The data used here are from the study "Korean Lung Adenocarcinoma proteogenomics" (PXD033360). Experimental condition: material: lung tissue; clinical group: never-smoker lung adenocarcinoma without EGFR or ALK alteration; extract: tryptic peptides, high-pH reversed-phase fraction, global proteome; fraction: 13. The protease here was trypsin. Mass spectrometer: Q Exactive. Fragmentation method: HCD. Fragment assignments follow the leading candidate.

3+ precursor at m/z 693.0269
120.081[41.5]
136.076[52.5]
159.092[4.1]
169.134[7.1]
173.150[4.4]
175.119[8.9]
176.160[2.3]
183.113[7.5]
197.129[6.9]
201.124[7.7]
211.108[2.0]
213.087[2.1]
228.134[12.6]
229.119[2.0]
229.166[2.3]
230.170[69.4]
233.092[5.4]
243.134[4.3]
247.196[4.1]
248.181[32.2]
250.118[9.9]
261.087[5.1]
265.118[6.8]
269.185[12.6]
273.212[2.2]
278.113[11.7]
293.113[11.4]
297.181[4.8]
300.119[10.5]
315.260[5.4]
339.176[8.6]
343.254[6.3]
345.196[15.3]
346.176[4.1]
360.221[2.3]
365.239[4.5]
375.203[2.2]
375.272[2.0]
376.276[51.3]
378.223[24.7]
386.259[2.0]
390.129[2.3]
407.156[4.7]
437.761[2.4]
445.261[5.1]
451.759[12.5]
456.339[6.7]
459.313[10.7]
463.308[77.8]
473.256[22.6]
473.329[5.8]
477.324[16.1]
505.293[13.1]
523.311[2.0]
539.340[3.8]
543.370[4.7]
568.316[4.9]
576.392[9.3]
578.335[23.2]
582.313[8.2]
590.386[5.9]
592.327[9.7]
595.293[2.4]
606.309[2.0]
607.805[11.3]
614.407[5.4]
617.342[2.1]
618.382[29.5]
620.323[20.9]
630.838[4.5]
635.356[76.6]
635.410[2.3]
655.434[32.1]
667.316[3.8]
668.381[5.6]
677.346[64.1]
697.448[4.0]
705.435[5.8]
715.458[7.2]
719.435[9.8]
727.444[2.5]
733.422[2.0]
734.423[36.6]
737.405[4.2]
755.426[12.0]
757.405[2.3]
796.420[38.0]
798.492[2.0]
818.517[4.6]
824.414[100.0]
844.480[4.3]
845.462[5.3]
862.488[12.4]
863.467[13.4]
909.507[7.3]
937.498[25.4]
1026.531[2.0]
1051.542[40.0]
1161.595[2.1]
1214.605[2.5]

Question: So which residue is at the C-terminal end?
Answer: Lysine [K].

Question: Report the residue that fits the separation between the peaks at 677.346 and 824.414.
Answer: Gap 147.068: phenylalanine (F), residue mass 147.068.

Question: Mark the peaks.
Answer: {"imm. F": 120.081, "imm. Y": 136.076, "int. EV-CO": 201.124, "int. EV-H2O": 211.108, "int. IN": 228.134, "int. EV": 229.119, "tag ion": 230.170, "int. NY-CO": 250.118, "int. YE-CO": 265.118, "int. NY": 278.113, "int. YE": 293.113, "b1": 345.196, "int. FIN": 375.203, "y1": 376.276, "int. NYE": 407.156, "a2": 445.261, "y2": 463.308, "b2": 473.256, "y3": 578.335, "a3": 592.327, "y4-H2O": 617.342, "b3": 620.323, "y4": 635.356, "b4": 677.346, "y5": 734.423, "a5": 796.420, "b5": 824.414, "y6-H2O": 845.462, "y6": 863.467, "a6": 909.507, "b6": 937.498, "y7": 1026.531, "b7": 1051.542, "b8": 1214.605}

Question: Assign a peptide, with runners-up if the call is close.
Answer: (tmt)-DQFGFINYEVGDSK(tmt)
Match confidence: 99%

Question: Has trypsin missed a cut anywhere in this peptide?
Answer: No missed sites.